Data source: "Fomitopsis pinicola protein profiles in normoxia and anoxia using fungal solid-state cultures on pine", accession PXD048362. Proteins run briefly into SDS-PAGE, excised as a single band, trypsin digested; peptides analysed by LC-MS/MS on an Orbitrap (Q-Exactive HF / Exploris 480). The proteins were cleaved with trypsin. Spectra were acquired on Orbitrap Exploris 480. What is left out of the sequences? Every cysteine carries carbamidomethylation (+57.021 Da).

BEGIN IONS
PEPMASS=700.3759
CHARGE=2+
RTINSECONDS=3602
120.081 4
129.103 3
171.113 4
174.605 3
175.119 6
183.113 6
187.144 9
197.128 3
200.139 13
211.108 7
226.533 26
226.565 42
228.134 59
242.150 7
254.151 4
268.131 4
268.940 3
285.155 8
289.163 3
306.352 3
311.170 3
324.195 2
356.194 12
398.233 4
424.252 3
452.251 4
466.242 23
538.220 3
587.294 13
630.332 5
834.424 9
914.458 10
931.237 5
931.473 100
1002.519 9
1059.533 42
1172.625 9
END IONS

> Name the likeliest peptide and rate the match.
LNIGAPGFNNLNR
Reliability: 0.99

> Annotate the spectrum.
120.08 = imm. F; 171.11 = int(IG); 175.12 = y1+; 200.14 = a2+; 211.11 = b2-NH3+; 228.13 = b2+; 242.15 = int(IGA); 285.16 = int(NIG); 289.16 = y2+; 324.20 = b3-NH3+; 356.19 = int(NIGA); 452.25 = b5-NH3+; 466.24 = y8++; 630.33 = y5+; 834.42 = y7+; 914.46 = y8-NH3+; 931.47 = y8+; 1002.52 = y9+; 1059.53 = y10+; 1172.63 = y11+

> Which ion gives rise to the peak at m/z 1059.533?
The ion at m/z 1059.533 is y10+, corresponding to the last 10 residues (GAPGFNNLNR), charge 1+.

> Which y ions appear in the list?
y1, y2, y5, y7, y8, y9, y10 and y11.